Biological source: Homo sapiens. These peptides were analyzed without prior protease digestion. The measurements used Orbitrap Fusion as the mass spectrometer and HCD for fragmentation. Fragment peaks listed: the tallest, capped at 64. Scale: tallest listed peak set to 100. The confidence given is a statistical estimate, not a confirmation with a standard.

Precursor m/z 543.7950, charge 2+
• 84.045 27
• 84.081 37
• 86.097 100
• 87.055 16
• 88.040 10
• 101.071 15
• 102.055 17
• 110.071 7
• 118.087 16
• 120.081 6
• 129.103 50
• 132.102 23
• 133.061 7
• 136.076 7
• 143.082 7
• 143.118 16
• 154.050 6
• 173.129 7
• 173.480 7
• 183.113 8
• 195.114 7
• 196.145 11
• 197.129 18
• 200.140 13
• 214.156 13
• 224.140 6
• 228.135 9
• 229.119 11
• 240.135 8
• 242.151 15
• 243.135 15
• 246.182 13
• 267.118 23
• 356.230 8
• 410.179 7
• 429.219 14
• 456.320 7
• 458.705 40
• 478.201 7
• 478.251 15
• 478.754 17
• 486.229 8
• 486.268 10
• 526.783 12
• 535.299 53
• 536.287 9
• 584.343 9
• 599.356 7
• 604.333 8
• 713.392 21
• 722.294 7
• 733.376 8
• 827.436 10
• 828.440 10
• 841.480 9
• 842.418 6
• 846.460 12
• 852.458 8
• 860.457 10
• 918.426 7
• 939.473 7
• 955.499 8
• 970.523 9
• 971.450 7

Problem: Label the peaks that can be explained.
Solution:
y1	132.102
b3	356.230
b5	584.343
b6	713.392
b7	827.436
b8	955.499
b8++	478.251
y2-H2O	242.151
y2-NH3	243.135
y4-NH3	486.229
E-H2O immonium	84.045
K-NH3 immonium	84.081
L/I immonium	86.097
N immonium	87.055
D immonium	88.040
Q immonium	101.071
E immonium	102.055
b8++ 13C	478.754
b7 13C	828.440

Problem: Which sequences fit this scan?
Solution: KVQDLENQL
Assignment confidence: 0.98

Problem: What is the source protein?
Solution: PTB domain-containing engulfment adapter protein 1 (GULP1, Q9UBP9), residues 186 to 194.

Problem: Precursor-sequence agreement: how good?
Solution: Referenced to the computed m/z of 543.7931, the error is +3.5 ppm.

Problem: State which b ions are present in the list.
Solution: b3, b5, b6, b7 and b8.